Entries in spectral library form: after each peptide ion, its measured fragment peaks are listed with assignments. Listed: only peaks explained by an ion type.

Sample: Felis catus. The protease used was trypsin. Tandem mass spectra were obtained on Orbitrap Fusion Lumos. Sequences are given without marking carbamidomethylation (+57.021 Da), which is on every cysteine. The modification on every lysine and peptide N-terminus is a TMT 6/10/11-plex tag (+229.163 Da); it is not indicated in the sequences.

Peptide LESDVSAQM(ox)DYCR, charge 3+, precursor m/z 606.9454
peak 133.042 65 = imm C(cam)
peak 136.076 138 = imm Y
peak 175.118 295 = y1
peak 230.170 630 = intact tag
peak 498.213 189 = y3
peak 613.239 172 = y4
peak 674.355 1000 = b4
peak 696.273 113 = y5-CH4SO
peak 773.422 268 = b5
peak 824.330 180 = y6-CH4SO
peak 842.443 312 = b6-H2O
peak 860.457 132 = b6
peak 888.326 103 = y6
Match confidence: 0.98

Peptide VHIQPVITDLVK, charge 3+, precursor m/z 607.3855
peak 101.070 152 = imm Q
peak 110.071 316 = imm H
peak 169.133 333 = int(PV-CO)
peak 197.128 201 = int(PV)
peak 226.117 62 = int(QP)
peak 230.169 664 = intact tag
peak 329.238 109 = b1
peak 354.223 698 = b4 2+
peak 376.275 1000 = y1
peak 402.749 302 = b5 2+
peak 452.283 280 = b6 2+
peak 466.296 479 = b2
peak 475.343 395 = y2
peak 526.288 69 = int(PVITD)
peak 579.380 421 = b3
peak 588.427 368 = y3
peak 616.863 145 = b9 2+
peak 703.452 210 = y4
peak 707.438 812 = b4
peak 917.584 289 = y6
peak 1113.708 87 = y8
Match confidence: 0.99

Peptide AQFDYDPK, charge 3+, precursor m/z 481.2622
peak 120.080 299 = imm F
peak 136.075 486 = imm Y
peak 230.169 431 = intact tag
peak 237.167 409 = y2 2+
peak 251.102 78 = int(DY-CO)
peak 263.101 51 = int(FD)
peak 273.211 64 = a1
peak 279.097 86 = int(DY)
peak 301.206 109 = b1
peak 376.274 616 = y1
peak 401.271 28 = a2
peak 429.264 341 = b2
peak 473.326 1000 = y2
peak 548.338 81 = a3
peak 576.331 146 = b3
peak 588.354 63 = y3
peak 691.358 756 = b4
peak 969.445 107 = b6
Match confidence: 0.99

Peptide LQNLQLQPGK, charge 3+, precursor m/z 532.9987
peak 101.070 71 = imm Q
peak 214.154 13 = int(LQ-CO)
peak 230.169 81 = intact tag
peak 242.149 65 = int(LQ)
peak 265.678 177 = y3 2+
peak 315.258 13 = a1
peak 343.253 69 = b1
peak 376.275 154 = y1
peak 433.296 214 = y2
peak 471.311 123 = b2
peak 512.337 11 = y3-H2O
peak 530.348 1000 = y3
peak 557.359 29 = a3
peak 568.328 13 = b3-NH3
peak 585.354 562 = b3
peak 640.393 22 = y4-H2O
peak 641.380 111 = y4-NH3
peak 658.406 48 = y4
peak 670.442 68 = a4
peak 698.438 347 = b4
peak 771.487 62 = y5
peak 798.501 68 = a5
peak 809.469 24 = b5-NH3
peak 826.495 506 = b5
peak 911.584 15 = a6
peak 939.579 120 = b6
peak 1050.612 10 = b7-NH3
peak 1067.637 54 = b7
Match confidence: 0.99

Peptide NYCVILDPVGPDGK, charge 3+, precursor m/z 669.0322
peak 133.042 38 = imm C(cam)
peak 136.075 98 = imm Y
peak 155.081 95 = int(GP)
peak 157.098 28 = int(VG)
peak 169.133 367 = int(PV-CO)
peak 185.091 91 = int(DP-CO)
peak 197.128 145 = int(PV)
peak 199.180 37 = int(IL-CO)
peak 213.086 112 = int(DP)
peak 227.175 28 = int(IL)
peak 229.118 47 = int(LD)
peak 230.170 318 = intact tag
peak 254.149 146 = int(PVG)
peak 270.108 53 = int(GPD)
peak 314.186 69 = y4-H2O 2+
peak 323.192 312 = y4 2+
peak 342.202 60 = int(ILD)
peak 344.213 112 = b1
peak 351.702 115 = y5 2+
peak 376.276 214 = y1
peak 433.297 772 = y2
peak 449.763 134 = y7 2+
peak 479.281 51 = a2
peak 507.276 216 = b2
peak 548.324 524 = y3
peak 639.312 119 = a3
peak 645.376 580 = y4
peak 667.306 545 = b3
peak 702.397 977 = y5
peak 738.379 163 = a4
peak 766.374 1000 = b4
peak 801.465 140 = y6
peak 851.463 60 = a5
peak 879.457 599 = b5
peak 898.516 324 = y7
peak 992.543 194 = b6
peak 1107.567 837 = b7
Match confidence: 0.99

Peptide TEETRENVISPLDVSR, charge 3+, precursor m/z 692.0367
peak 175.118 383 = y1
peak 230.169 794 = intact tag
peak 361.218 534 = y3
peak 423.728 146 = b5 2+
peak 589.298 237 = b3
peak 651.346 233 = b9 2+
peak 686.370 298 = y6
peak 694.858 266 = b10 2+
peak 743.404 822 = y13 2+
peak 773.410 278 = y7
peak 829.411 109 = b5-NH3
peak 857.441 1000 = b13 2+
peak 886.491 271 = y8
peak 958.467 151 = b6-NH3
Match confidence: 0.99